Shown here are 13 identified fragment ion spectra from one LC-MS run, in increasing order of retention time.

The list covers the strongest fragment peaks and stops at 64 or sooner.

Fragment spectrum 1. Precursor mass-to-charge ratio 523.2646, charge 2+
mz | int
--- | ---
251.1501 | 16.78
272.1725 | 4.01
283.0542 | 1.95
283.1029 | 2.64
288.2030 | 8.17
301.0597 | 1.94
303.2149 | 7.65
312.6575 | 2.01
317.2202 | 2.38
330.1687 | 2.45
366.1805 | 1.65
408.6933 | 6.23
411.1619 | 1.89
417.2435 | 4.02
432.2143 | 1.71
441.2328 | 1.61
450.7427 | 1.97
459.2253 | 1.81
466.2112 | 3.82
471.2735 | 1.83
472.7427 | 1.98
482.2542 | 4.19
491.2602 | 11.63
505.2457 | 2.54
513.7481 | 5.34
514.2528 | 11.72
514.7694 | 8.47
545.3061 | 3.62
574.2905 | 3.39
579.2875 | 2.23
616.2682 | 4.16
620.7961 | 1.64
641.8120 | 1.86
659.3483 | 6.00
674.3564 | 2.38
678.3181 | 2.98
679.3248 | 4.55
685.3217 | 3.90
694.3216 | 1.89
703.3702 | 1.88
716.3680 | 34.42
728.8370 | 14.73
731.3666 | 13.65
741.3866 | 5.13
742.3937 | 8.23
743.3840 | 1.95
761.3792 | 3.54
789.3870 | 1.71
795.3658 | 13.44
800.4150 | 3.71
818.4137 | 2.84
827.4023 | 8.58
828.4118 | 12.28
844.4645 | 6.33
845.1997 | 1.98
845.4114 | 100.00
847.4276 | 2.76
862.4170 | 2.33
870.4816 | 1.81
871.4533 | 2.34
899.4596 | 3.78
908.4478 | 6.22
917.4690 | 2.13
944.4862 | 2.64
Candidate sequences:
#1 TVEGNQELR, 99%
Molecular formula: C42H72N14O17
Error: -5.1 ppm
Share of listed intensity explained: 41%
Precursor neutral mass: 1044.515 Da
Identified fragments: 845.4114 (y7), 716.3680 (y6), 827.4023 (y7-H2O), 288.2030 (y2), 659.3483 (y5), 417.2435 (y3), 545.3061 (y4), 944.4862 (y8), 330.1687 (b3), 472.7427 (y8++)

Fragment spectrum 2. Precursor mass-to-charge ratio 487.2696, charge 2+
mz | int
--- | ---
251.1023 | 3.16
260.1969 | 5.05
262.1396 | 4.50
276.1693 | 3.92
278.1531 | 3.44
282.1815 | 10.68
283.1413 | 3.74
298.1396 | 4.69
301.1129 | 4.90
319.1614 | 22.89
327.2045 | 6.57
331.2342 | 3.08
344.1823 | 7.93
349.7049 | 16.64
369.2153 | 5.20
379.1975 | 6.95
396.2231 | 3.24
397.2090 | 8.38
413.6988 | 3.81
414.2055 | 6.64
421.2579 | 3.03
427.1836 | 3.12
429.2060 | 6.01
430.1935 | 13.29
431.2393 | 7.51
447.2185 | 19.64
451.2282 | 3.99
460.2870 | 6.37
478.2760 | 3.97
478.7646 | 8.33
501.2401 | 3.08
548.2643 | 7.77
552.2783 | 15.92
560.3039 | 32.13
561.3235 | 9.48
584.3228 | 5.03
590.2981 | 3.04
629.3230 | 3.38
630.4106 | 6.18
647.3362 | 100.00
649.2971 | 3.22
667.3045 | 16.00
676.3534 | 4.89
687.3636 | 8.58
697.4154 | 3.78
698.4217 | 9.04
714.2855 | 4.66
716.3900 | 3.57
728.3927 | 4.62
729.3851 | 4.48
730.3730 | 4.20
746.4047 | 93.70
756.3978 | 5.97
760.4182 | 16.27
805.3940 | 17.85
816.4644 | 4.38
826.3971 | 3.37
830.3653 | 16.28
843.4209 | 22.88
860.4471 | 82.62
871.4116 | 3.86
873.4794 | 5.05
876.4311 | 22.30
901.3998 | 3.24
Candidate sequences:
#1 INVSLQGDK, 99%
Molecular formula: C41H72N12O15
Error: +0.7 ppm
Share of listed intensity explained: 57%
Precursor neutral mass: 972.525 Da
Identified fragments: 647.3362 (y6), 746.4047 (y7), 860.4471 (y8), 560.3039 (y5), 319.1614 (y3), 843.4209 (y8-NH3), 447.2185 (y4), 430.1935 (y4-NH3), 397.2090 (b4-NH3), 327.2045 (b3), 429.2060 (y4-H2O), 301.1129 (internal QGD), 728.3927 (y7-H2O), 262.1396 (y2), 729.3851 (y7-NH3), 629.3230 (y6-H2O), 396.2231 (b4-H2O)
Probably co-isolated: AAYDTFER (2+, m/z 486.72): 451.2282 (y3), 552.2783 (y4), 667.3045 (y5), 830.3653 (y6), 901.3998 (y7)

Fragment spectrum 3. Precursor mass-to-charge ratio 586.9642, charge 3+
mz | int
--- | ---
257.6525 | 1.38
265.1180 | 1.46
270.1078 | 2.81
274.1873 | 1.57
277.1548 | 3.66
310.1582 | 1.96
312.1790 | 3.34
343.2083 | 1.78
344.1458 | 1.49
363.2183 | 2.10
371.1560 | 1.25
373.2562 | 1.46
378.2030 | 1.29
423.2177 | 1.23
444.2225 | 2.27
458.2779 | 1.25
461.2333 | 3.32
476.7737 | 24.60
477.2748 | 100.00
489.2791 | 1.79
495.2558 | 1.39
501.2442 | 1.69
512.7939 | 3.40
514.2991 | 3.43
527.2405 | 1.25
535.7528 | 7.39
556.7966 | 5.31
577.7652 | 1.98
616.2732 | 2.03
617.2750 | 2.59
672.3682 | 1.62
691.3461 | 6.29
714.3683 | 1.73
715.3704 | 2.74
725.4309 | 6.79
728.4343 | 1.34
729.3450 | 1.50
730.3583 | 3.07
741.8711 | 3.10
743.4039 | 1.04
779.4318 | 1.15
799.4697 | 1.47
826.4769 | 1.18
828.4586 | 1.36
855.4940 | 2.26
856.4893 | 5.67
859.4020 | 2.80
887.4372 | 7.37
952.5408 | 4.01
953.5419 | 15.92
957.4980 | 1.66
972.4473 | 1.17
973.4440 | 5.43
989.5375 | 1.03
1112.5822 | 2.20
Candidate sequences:
#1 LYTPGDPKPWDSVQR, 90%
Molecular formula: C80H119N21O24
Error: -1.7 ppm
Share of listed intensity explained: 13%
Precursor neutral mass: 1757.871 Da
Identified fragments: 887.4372 (y7), 691.3461 (y12++), 556.7966 (y9++), 277.1548 (b2), 461.2333 (y12+++), 741.8711 (y13++), 444.2225 (y7++), 1112.5822 (y9), 489.2791 (y4), 378.2030 (b3)

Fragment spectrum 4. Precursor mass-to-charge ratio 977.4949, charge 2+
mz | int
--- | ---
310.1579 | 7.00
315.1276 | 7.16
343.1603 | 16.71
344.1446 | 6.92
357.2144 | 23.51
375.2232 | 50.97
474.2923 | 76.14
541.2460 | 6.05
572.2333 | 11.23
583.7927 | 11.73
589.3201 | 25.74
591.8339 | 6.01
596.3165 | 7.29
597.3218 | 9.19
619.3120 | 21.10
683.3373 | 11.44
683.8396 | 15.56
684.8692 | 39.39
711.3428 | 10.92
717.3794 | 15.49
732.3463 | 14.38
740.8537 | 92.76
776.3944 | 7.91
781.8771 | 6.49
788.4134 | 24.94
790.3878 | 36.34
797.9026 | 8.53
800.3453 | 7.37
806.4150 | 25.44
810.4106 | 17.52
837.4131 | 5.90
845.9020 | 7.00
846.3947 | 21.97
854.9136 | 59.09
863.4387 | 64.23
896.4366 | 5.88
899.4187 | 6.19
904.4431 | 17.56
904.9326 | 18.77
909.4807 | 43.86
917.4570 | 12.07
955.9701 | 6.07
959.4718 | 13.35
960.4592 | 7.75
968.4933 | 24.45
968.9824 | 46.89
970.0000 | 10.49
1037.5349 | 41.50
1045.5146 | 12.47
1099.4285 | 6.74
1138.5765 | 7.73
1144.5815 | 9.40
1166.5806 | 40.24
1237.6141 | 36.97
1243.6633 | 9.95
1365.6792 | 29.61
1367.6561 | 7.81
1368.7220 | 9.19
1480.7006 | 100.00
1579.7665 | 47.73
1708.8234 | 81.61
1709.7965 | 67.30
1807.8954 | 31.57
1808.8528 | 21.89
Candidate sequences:
#1 VENPRDVVQEAQDVEVK, 99%
Molecular formula: C82H136N24O31
Error: -2.6 ppm
Share of listed intensity explained: 82%
Precursor neutral mass: 1952.975 Da
Identified fragments: 1480.7006 (b13), 740.8537 (b13++), 1708.8234 (b15), 474.2923 (y4), 863.4387 (y15++), 854.9136 (b15++), 375.2232 (y3), 1579.7665 (b14), 968.9824 (parent-NH3++), 909.4807 (b8), 1037.5349 (b9), 1166.5806 (b10), 1237.6141 (b11), 790.3878 (b14++), 1807.8954 (b16), 1365.6792 (b12), 589.3201 (y5), 806.4150 (y14++), 788.4134 (y7), 968.4933 (parent-H2O++), 357.2144 (y3-H2O), 846.3947 (b15-NH3++), 619.3120 (b11++), 904.4431 (b16++), 810.4106 (b7), 343.1603 (b3), 683.8396 (b12++ iso1), 717.3794 (y6), 732.3463 (b13-NH3++), 1045.5146 (y9), 917.4570 (y8), 583.7927 (b10++), 683.3373 (b12++), 711.3428 (b6), 1243.6633 (y11), 1144.5815 (y10), 797.9026 (y14-NH3++), 1138.5765 (a10), 596.3165 (b5), 315.1276 (internal AQD), 845.9020 (b15-H2O++), 344.1446 (internal DVE), 781.8771 (b14-NH3++)

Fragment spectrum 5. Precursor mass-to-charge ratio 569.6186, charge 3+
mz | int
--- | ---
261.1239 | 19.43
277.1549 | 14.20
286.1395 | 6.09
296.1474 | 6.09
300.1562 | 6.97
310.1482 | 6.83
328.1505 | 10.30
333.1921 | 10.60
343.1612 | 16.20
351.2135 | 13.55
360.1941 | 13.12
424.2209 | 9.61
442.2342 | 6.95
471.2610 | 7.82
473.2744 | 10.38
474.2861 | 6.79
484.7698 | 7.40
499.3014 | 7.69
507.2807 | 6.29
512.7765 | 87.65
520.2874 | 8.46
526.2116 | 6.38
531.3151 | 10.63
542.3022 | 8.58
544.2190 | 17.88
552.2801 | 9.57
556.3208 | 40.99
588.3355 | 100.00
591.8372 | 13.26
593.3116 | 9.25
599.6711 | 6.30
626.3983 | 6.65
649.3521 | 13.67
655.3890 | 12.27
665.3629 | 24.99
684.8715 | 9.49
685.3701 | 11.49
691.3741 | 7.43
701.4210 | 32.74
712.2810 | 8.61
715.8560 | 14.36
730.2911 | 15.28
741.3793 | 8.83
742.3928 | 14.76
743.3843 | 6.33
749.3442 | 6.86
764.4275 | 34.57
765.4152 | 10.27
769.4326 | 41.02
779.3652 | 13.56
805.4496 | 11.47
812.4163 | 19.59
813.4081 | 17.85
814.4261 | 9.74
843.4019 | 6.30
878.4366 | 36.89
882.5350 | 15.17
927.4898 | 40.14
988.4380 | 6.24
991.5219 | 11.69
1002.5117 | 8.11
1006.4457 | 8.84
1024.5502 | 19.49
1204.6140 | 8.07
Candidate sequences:
#1 YLPETTDGELGGEVVK, 99%
Molecular formula: C75H119N17O28
Error: -4.1 ppm
Share of listed intensity explained: 26%
Precursor neutral mass: 1705.834 Da
Identified fragments: 588.3355 (y6), 701.4210 (y7), 343.1612 (internal GGEV), 715.8560 (y14++), 277.1549 (b2), 351.2135 (y7++), 531.3151 (y5), 328.1505 (internal PET), 552.2801 (y11++), 1006.4457 (b9), 1002.5117 (y10), 1204.6140 (y12), 300.1562 (internal GEL), 286.1395 (internal GEV)
Probably co-isolated: IPYVIQYNK (2+, m/z 569.32): 424.2209 (y3), 473.2744 (b4), 665.3629 (y5), 764.4275 (y6), 927.4898 (y7), 991.5219 (b8), 1024.5502 (y8)

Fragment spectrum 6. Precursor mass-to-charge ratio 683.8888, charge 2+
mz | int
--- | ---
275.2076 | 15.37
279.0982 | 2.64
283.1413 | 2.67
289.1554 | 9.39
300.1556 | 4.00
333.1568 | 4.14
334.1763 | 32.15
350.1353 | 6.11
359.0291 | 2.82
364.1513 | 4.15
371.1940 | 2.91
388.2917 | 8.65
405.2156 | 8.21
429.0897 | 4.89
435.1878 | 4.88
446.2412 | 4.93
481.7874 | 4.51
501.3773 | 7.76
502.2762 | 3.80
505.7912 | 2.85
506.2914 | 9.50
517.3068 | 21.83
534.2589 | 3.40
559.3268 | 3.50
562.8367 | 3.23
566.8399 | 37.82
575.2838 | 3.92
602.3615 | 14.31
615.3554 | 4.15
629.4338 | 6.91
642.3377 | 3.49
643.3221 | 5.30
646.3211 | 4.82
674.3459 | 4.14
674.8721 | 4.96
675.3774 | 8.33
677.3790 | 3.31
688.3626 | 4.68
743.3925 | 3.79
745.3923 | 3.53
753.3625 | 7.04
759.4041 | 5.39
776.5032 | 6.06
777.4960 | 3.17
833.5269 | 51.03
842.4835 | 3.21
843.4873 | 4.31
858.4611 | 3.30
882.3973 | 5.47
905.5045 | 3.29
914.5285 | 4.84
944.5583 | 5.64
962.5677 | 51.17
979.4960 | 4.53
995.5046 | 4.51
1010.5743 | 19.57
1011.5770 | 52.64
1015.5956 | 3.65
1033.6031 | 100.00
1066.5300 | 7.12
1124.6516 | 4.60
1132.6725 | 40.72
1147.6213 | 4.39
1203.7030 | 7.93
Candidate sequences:
#1 YAVAEGFQLLKK, 99%
Molecular formula: C65H103N15O17
Error: -1.9 ppm
Share of listed intensity explained: 66%
Precursor neutral mass: 1365.763 Da
Identified fragments: 1033.6031 (y9), 962.5677 (y8), 833.5269 (y7), 1132.6725 (y10), 566.8399 (y10++), 334.1763 (b3), 517.3068 (y9++), 275.2076 (y2), 602.3615 (y11++), 388.2917 (y3), 675.3774 (parent-NH3++), 405.2156 (b4), 1203.7030 (y11), 501.3773 (y4), 629.4338 (y5), 776.5032 (y6), 944.5583 (y8-H2O), 446.2412 (internal GFQL), 979.4960 (b9), 481.7874 (y8++), 333.1568 (internal GFQ), 300.1556 (internal VAE), 1015.5956 (y9-H2O), 534.2589 (b5), 371.1940 (internal AVAE)

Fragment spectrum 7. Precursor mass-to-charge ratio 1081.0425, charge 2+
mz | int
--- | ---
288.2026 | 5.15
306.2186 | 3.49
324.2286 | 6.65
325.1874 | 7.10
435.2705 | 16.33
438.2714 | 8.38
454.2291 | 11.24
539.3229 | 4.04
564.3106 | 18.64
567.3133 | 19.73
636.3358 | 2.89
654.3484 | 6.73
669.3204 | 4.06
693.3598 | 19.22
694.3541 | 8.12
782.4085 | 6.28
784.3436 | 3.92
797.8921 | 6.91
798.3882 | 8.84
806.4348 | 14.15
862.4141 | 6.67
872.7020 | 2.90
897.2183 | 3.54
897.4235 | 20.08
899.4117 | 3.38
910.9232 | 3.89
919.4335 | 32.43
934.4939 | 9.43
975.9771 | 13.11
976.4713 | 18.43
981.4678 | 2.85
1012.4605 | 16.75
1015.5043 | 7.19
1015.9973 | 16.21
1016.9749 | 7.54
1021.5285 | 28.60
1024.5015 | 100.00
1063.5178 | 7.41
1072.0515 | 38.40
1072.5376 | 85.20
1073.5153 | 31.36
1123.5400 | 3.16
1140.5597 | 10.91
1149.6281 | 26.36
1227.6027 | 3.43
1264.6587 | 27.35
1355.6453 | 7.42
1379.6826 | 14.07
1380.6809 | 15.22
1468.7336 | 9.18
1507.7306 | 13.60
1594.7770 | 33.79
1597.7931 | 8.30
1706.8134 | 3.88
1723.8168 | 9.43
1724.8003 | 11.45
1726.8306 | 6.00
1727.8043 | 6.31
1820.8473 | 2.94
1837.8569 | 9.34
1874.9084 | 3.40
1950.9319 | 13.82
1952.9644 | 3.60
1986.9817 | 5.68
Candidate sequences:
#1 IPLNESQDDKSQIEEFIR, 99%
Molecular formula: C93H149N25O34
Error: +0.3 ppm
Share of listed intensity explained: 89%
Precursor neutral mass: 2160.070 Da
Identified fragments: 1024.5015 (y17++), 1072.5376 (parent-NH3++), 1072.0515 (parent-H2O++), 1594.7770 (y13), 919.4335 (y15++), 1021.5285 (y8), 1264.6587 (y10), 1149.6281 (y9), 897.4235 (b8), 567.3133 (b5), 693.3598 (y5), 564.3106 (y4), 976.4713 (y16++ iso1), 1012.4605 (b9), 435.2705 (y3), 1015.9973 (y17-NH3++), 1380.6809 (y11 iso1), 806.4348 (y6), 1379.6826 (y11), 1950.9319 (y16), 1507.7306 (y12), 975.9771 (y16++), 454.2291 (internal PLNE), 1140.5597 (b10), 934.4939 (y7), 1723.8168 (y14), 1837.8569 (y15), 1468.7336 (b13), 798.3882 (y13++ iso1), 438.2714 (b4), 1597.7931 (b14), 1355.6453 (b12), 1015.5043 (y17-H2O++), 325.1874 (internal PLN), 797.8921 (y13++), 654.3484 (b6), 862.4141 (y14++), 324.2286 (b3), 782.4085 (b7), 1726.8306 (b15), 1986.9817 (b17), 288.2026 (y2), 669.3204 (b12-H2O++), 539.3229 (a5), 910.9232 (y15-NH3++), 1706.8134 (y14-NH3), 306.2186 (b3-H2O), 1227.6027 (b11), 1123.5400 (b10-NH3), 1820.8473 (y15-NH3), 636.3358 (b6-H2O)

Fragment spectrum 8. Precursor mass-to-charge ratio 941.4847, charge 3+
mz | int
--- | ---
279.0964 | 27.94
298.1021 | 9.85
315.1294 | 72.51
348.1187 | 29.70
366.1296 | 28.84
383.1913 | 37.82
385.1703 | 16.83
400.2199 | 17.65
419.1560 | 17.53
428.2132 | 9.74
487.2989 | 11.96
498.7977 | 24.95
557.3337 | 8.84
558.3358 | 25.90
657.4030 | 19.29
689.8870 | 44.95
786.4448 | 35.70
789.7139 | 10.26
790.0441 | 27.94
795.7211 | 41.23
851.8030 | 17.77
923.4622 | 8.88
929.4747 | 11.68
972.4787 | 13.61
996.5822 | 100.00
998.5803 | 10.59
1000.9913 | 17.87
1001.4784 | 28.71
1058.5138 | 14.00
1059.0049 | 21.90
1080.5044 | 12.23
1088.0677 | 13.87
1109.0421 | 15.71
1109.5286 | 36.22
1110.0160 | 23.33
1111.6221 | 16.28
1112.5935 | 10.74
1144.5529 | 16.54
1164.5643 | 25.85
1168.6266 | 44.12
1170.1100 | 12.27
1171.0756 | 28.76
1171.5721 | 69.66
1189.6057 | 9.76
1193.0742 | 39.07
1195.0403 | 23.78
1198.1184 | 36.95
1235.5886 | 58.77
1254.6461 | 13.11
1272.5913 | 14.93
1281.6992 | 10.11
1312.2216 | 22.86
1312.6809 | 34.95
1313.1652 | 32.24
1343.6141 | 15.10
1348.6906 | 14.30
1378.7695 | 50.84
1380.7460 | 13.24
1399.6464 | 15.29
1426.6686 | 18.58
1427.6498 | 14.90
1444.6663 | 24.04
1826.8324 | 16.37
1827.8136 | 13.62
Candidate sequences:
#1 AQDIGYVETHGTATPLGDPIEVAALQR, 99%
Molecular formula: C123H196N34O42
Error: +2.7 ppm
Share of listed intensity explained: 45%
Precursor neutral mass: 2821.432 Da
Identified fragments: 996.5822 (y9), 315.1294 (b3), 1378.7695 (y13), 689.8870 (y13++), 1168.6266 (y11), 383.1913 (internal PLGD), 1198.1184 (y23++), 786.4448 (y7), 558.3358 (y5), 498.7977 (y9++), 1444.6663 (b14), 657.4030 (y6), 1426.6686 (b14-H2O), 400.2199 (a4), 1826.8324 (b18), 1111.6221 (y10), 1343.6141 (b13), 1272.5913 (b12), 1427.6498 (b14-NH3), 1088.0677 (y21++), 1254.6461 (y24++), 487.2989 (y4), 1281.6992 (y12), 298.1021 (b3-NH3), 1189.6057 (y23-NH3++), 428.2132 (b4)

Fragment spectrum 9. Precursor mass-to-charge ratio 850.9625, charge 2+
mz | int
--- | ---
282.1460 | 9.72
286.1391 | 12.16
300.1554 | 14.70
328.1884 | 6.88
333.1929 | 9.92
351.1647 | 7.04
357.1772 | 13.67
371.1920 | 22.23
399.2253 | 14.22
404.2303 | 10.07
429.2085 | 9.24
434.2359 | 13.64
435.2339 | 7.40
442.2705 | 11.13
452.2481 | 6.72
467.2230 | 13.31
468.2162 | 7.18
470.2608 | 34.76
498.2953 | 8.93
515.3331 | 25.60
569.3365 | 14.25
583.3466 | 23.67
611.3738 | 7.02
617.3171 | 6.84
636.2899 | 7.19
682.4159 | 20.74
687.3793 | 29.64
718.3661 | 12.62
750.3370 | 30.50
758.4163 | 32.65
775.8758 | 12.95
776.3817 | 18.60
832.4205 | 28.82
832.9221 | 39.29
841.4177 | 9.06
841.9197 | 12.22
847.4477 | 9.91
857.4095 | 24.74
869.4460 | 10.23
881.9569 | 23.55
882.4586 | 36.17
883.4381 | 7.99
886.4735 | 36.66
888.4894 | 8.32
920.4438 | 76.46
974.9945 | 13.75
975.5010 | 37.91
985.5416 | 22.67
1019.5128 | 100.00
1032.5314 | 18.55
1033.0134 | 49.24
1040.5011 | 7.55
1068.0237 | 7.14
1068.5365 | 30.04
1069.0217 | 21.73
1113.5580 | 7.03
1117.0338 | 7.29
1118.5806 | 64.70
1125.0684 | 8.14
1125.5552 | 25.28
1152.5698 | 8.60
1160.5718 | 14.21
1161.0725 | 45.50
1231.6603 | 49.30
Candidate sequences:
#1 ALADVLVVAVNSDASTR, 98%
Molecular formula: C72H125N21O26
Error: -0.0 ppm
Share of listed intensity explained: 37%
Precursor neutral mass: 1699.910 Da
Identified fragments: 1019.5128 (y10), 920.4438 (y9), 1118.5806 (y11), 1231.6603 (y12), 470.2608 (b5), 750.3370 (y7), 583.3466 (b6), 371.1920 (b4), 682.4159 (b7), 300.1554 (internal LAD), 399.2253 (internal LADV), 434.2359 (y4), 286.1391 (internal ADV), 636.2899 (y6), 328.1884 (internal DVL), 452.2481 (b5-H2O)

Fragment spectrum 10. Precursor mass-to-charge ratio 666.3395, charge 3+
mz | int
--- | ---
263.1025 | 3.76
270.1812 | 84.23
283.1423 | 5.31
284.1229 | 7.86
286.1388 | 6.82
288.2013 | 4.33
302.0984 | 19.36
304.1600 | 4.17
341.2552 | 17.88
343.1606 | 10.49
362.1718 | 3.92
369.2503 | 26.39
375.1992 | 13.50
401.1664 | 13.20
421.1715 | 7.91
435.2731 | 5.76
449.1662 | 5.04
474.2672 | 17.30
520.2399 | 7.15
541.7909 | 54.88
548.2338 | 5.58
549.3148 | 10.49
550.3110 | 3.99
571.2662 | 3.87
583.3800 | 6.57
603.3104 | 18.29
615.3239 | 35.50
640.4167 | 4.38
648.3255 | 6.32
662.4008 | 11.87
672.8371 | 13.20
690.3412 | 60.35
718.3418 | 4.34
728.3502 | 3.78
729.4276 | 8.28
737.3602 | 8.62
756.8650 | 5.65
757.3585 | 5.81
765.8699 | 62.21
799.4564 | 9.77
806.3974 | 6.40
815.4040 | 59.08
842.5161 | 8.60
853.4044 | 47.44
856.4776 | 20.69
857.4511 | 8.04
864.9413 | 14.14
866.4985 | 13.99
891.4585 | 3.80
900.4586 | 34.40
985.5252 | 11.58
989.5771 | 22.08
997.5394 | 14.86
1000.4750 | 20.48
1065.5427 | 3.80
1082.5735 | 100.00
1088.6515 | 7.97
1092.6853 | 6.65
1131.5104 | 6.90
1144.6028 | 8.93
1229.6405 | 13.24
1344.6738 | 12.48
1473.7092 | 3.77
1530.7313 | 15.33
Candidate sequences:
#1 VKEILGPEMFYSEVAER, 99%
Molecular formula: C90H141N21O28S
Error: -0.4 ppm
Share of listed intensity explained: 22%
Precursor neutral mass: 1995.997 Da
Identified fragments: 690.3412 (y6), 853.4044 (y7), 1000.4750 (y8), 603.3104 (y5), 474.2672 (y4), 997.5394 (b9), 866.4985 (b8), 375.1992 (y3), 1144.6028 (b10), 284.1229 (internal GPE), 1131.5104 (y9), 583.3800 (b5), 304.1600 (y2)
Probably co-isolated: VVAVVGEDFPEGHLNFLR (3+, m/z 666.68): 270.1812 (b3), 288.2013 (y2), 369.2503 (b4), 435.2731 (y3), 549.3148 (y4), 662.4008 (y5), 799.4564 (y6), 856.4776 (y7), 985.5252 (y8), 1082.5735 (y9), 1229.6405 (y10), 1344.6738 (y11), 1473.7092 (y12), 1530.7313 (y13)

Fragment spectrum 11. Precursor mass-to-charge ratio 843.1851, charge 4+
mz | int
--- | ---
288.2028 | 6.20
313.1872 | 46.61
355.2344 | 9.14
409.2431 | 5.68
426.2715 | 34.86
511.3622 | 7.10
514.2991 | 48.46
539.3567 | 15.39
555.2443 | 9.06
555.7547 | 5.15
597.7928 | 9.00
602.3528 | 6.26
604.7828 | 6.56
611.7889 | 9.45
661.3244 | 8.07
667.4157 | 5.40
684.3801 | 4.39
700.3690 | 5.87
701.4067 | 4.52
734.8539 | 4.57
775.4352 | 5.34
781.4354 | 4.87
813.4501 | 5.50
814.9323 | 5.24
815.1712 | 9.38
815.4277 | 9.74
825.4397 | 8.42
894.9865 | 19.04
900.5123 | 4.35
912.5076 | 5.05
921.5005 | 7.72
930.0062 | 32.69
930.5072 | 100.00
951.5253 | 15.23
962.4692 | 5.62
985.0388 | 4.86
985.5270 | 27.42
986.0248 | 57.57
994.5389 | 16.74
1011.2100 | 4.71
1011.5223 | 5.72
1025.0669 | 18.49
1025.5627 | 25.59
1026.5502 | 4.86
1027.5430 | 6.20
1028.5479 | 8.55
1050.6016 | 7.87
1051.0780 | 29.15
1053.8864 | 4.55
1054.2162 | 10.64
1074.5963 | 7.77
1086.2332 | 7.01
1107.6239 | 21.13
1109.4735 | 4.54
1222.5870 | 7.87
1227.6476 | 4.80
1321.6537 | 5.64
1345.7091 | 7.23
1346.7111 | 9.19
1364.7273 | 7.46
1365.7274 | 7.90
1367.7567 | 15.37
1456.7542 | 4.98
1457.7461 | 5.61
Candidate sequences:
#1 LPESYRDTPYVFLGNIHPELQAQVLDQVK, 90%
Molecular formula: C154H237N39O46
Error: -8.7 ppm
Share of listed intensity explained: 22%
Precursor neutral mass: 3368.711 Da
Identified fragments: 1025.5627 (y18++ iso1), 894.9865 (y16++), 1025.0669 (y18++), 1367.7567 (y12), 951.5253 (y17++), 1054.2162 (y27+++ iso1), 611.7889 (b10++), 661.3244 (b11++), 1222.5870 (b10), 1074.5963 (y19++), 1086.2332 (y28+++), 602.3528 (y5), 1321.6537 (b11), 962.4692 (b8), 734.8539 (b12++), 1053.8864 (y27+++), 701.4067 (y6), 684.3801 (y12++), 900.5123 (y8)
Probably co-isolated: ALQLLQPLGQVHTVDVLADPEIR (3+, m/z 842.47): 288.2028 (y2), 313.1872 (b3), 426.2715 (b4), 514.2991 (y4), 539.3567 (b5), 667.4157 (b6), 700.3690 (y6), 813.4501 (y7), 1027.5430 (y9), 1364.7273 (y12)

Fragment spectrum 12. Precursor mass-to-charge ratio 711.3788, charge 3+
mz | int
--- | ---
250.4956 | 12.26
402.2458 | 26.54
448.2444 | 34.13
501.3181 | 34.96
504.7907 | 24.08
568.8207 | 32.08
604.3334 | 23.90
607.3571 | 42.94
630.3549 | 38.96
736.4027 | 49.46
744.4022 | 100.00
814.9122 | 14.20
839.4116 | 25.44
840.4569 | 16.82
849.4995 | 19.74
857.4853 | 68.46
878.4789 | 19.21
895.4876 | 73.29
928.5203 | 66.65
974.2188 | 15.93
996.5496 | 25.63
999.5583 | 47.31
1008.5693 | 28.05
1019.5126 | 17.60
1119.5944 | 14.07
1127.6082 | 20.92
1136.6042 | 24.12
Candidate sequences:
#1 EPVGDLDLPTVFLEGYVLR, 90%
Molecular formula: C99H154N22O30
Error: -2.6 ppm
Share of listed intensity explained: 30%
Precursor neutral mass: 2131.115 Da
Identified fragments: 895.4876 (y16-NH3++), 736.4027 (y6), 607.3571 (y5), 996.5496 (y8), 839.4116 (b8), 1136.6042 (b11), 849.4995 (y7), 1019.5126 (b10-H2O)

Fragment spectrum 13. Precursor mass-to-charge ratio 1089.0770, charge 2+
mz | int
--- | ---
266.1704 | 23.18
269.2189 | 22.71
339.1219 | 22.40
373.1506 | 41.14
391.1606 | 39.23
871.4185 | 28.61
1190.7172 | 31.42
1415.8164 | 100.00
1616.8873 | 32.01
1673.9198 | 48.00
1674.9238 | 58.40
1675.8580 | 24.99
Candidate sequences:
#1 EFNIGSNPQLVEVLFTELK, 90%
Molecular formula: C100H157N23O31
Error: -1.0 ppm
Share of listed intensity explained: 74%
Precursor neutral mass: 2176.139 Da
Identified fragments: 1415.8164 (y12), 1674.9238 (y15 iso1), 1673.9198 (y15), 373.1506 (b3-H2O), 391.1606 (b3), 1616.8873 (y14), 1190.7172 (y10)

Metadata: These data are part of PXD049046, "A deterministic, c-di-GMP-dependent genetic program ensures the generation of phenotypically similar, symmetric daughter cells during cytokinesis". In terms of species, the sample is from Myxococcus xanthus. The study asks how the diguanylate cyclase DmxA is recruited to the cell division site in Myxococcus xanthus and how its cytokinesis-timed c-di-GMP burst yields phenotypically similar daughter cells. Proximity labelling with miniTurbo-tagged baits (DmxA, FtsK) versus an sfGFP-miniTurbo control was used in cephalexin-treated cells to find divisome partners. Sample conditions: material: cells; treatment: biotin 100 µM and cephalexin 35 µg/ml; time: 4 h; medium: 1% CTT liquid medium; extract: streptavidin enrichment of biotinylated proteins, on-bead tryptic digest. Proteins were subjected to digestion with trypsin. Measured on Orbitrap Exploris 480 (HCD).